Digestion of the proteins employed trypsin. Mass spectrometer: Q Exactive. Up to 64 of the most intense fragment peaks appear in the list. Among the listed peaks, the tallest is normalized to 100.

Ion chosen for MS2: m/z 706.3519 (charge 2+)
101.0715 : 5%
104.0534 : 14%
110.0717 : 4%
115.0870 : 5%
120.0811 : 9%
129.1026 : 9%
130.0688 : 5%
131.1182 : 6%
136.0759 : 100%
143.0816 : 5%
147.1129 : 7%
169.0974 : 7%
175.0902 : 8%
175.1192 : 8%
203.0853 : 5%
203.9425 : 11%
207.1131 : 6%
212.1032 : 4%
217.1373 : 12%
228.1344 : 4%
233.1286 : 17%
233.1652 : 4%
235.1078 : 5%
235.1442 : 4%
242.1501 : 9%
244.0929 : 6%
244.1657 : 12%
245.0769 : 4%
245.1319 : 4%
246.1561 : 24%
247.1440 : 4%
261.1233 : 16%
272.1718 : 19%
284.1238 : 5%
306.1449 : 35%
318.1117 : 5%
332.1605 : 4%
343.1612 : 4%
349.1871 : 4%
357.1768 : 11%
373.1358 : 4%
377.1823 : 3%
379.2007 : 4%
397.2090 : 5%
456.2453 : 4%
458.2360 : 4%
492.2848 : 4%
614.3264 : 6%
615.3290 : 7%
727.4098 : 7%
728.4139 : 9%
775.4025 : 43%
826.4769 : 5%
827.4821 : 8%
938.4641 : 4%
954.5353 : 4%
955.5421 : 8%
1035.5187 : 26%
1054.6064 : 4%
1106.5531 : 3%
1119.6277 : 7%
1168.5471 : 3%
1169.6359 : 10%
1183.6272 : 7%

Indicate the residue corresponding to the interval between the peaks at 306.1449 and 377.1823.
Gap: 71.0374 | Match: alanine (A) | Residue mass: 71.0371

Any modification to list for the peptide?
No, nothing to report.

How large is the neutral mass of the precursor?
Neutral mass = 2 × (m/z − 1.00728) = 1410.689 Da.

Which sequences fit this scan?
1. AAYAPYPGEITMK, 99%

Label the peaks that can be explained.
136.0759  imm. Y
775.4025  y7
306.1449  b3
1035.5187  y9
261.1233  y2-NH3
104.0534  imm. M
129.1026  y1-H2O
147.1129  y1
169.0974  int AP
207.1131  int AY-CO
397.2090  int PGEI
235.1078  int AY
284.1238  int PGE
115.0870  a2
143.0816  b2
332.1605  int YAP
379.2007  y3
938.4641  y8
492.2848  y4
349.1871  a4
1106.5531  y10
377.1823  b4

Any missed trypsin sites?
The peptide contains none.

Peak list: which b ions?
b2, b3 and b4.

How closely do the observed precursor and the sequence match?
The calculated m/z comes out at 706.3499, for an error of +2.8 ppm.

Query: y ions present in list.
y1, y3, y4, y7, y8, y9 and y10.